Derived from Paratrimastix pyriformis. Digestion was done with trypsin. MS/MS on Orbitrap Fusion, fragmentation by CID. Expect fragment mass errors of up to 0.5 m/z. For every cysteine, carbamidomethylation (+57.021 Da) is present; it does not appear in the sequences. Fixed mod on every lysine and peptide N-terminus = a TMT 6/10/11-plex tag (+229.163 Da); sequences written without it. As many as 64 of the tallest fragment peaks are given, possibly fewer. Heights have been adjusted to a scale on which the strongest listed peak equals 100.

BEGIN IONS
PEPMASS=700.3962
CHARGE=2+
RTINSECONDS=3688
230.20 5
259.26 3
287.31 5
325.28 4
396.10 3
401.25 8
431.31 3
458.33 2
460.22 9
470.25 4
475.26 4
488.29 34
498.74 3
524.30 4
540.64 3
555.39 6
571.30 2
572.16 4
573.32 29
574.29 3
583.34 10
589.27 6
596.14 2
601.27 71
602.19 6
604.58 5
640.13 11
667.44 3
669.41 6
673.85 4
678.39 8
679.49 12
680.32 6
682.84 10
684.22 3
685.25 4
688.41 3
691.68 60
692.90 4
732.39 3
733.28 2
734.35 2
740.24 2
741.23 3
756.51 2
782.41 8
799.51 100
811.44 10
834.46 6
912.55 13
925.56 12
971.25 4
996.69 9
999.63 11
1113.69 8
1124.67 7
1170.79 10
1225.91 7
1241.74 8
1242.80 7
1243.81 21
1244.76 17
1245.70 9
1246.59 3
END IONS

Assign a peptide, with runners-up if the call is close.
GNSIPLNAQTR
Posterior probability: 99%

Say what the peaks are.
mz,ion
287.31,b1
401.25,b2
458.33,y4-17
460.22,a3
470.25,b3-18
475.26,y4
488.29,b3
571.30,y5-18
573.32,a4
583.34,b4-18
589.27,y5
601.27,b4
602.19,b4+i
691.68,precursor-18^2
782.41,y7-17
799.51,y7
811.44,b6
912.55,y8
925.56,b7
996.69,b8
999.63,y9
1113.69,y10
1124.67,b9

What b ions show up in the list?
b1, b2, b3, b4, b6, b7, b8 and b9.